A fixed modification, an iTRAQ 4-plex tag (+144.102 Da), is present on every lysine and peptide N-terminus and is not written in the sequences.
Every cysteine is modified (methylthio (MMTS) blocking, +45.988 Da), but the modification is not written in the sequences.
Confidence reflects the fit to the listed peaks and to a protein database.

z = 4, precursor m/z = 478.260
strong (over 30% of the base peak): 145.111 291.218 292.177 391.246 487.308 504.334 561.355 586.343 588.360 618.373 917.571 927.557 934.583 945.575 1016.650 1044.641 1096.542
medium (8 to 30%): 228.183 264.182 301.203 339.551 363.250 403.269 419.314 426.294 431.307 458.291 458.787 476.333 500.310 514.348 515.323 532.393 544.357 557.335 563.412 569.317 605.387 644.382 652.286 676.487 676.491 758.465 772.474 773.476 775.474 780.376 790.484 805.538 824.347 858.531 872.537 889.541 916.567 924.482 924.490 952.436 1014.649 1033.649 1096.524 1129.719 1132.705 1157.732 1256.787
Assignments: 292.18 = b1, 391.25 = b2, 618.37 = b5, 291.22 = y1, 145.11 = intact tag, 588.36 = y4-NH3, 561.36 = b4, 1096.54 = y9, 487.31 = y3-NH3, 504.33 = b3, 924.49 = y7, 264.18 = a1, 363.25 = a2, 605.39 = y4, 758.47 = y6-NH3, 476.33 = a3
Peptide call: FVIGGPVGDCGLTGRK (prob. 99%)
PTMs: only the fixed ones | Intensity explained: 41% | Backbone bonds with an ion: 9 of 15 | Observed mass: 1909.011 Da | Order taken from the database: P6-V7, G8-D9, C10-L12, T13-R15

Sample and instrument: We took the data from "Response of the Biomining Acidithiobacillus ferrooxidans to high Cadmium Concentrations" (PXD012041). Organism of origin: Acidithiobacillus ferrooxidans ATCC 53993. The sample: strain: ATCC 53993; material: cells; itraq mix: control (114), adapted to 100 mM CdSO4 (115), 60 min shock in 75 mM CdSO4 (116). Proteins were proteolysed with trypsin. MS instrument: TripleTOF 5600.